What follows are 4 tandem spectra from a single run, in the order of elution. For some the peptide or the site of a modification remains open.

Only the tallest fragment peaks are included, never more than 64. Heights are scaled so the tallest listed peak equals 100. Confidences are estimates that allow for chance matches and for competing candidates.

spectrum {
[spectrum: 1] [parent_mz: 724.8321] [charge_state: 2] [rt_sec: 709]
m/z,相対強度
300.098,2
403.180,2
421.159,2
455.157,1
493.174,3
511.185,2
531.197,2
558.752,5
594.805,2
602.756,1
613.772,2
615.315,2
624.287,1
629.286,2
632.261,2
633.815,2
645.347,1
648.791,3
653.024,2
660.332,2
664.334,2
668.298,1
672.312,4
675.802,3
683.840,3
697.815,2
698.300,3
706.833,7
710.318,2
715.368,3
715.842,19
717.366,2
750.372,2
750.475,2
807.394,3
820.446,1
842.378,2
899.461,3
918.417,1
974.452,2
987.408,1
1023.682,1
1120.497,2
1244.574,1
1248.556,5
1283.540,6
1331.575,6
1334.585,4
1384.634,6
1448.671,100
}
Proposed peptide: LSQM[Oxidation]QSHISDTSV
Match confidence: 80%
Alternative assignments: LSQM[Oxidation]QTHVSDTSV (5%)
Peak labels for the leading candidate: 1120.50: y10; 1248.56: y11; 668.30: y12^2+; 403.18: y4-H2O; 1448.67: p

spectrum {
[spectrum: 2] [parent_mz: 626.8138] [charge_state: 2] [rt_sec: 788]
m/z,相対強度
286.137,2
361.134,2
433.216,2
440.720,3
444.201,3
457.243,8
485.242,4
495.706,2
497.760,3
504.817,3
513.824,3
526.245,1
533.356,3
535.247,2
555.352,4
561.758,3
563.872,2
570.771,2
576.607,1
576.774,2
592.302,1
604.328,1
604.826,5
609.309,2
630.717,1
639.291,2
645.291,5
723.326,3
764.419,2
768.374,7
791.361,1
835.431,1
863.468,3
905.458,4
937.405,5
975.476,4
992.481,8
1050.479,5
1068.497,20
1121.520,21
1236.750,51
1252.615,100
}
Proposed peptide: ALYHSKYEEL
Match confidence: 80%
Peak labels: 768.37: y6; 1068.50: y8; 485.24: b4; 992.48: b8; 1121.52: b9; 1050.48: y8-H2O; 526.25: y8-NH3^2+; 1252.62: p

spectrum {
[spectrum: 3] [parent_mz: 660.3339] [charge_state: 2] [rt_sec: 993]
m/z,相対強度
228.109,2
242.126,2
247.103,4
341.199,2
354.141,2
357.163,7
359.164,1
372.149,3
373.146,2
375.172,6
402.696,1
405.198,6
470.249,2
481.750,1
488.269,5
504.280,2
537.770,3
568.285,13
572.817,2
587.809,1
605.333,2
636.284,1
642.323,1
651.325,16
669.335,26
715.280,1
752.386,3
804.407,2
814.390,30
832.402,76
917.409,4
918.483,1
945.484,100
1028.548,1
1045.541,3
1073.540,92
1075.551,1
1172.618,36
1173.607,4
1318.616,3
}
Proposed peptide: HYAPVTYIQVE
Match confidence: 99%
Modifications: none; Calculated monoisotopic mass: 1318.6558 Da; Matched intensity: 86%; Order not shown by the fragments: H1-V5
Peak labels: 488.27: y4; 651.33: y5; 752.39: y6; 568.29: b5; 669.34: b6; 832.40: b7; 945.48: b8; 1073.54: b9; 1172.62: b10; 814.39: b7-H2O; 804.41: a7; 1045.54: a9; 504.28: internal YIQV

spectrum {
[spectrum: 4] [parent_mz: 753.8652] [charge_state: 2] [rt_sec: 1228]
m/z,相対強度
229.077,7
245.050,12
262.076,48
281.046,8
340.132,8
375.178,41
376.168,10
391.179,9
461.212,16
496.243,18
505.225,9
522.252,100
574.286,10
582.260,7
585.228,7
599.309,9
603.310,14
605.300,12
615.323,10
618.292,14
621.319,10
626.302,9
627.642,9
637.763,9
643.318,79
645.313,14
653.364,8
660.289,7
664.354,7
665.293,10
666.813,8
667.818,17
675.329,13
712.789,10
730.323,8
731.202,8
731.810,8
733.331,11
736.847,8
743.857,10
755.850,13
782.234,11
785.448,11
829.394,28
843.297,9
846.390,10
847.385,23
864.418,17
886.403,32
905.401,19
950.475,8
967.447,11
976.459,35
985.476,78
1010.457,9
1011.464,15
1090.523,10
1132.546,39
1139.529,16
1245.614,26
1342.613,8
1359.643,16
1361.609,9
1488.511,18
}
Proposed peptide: GVPNEFNGAVFINE
Match confidence: 90%
Modifications: none; Calculated monoisotopic mass: 1505.7151 Da; Matched intensity: 39%; Order not shown by the fragments: G1-N4, E5-A9
Peak labels: 375.18: y3; 522.25: y4; 621.32: y5; 1139.53: y10; 886.40: b9; 985.48: b10; 1132.55: b11; 1245.61: b12; 1359.64: b13; 505.23: y4-NH3; 603.31: y5-H2O; 675.33: y6-NH3; 846.39: y8-NH3; 626.30: b6-H2O; 967.45: b10-H2O; 1342.61: b13-NH3

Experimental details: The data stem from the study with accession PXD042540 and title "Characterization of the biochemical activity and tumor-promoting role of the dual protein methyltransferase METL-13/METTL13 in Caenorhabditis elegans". The origin of the sample is Caenorhabditis elegans. The enzyme used for digestion was Glu-C.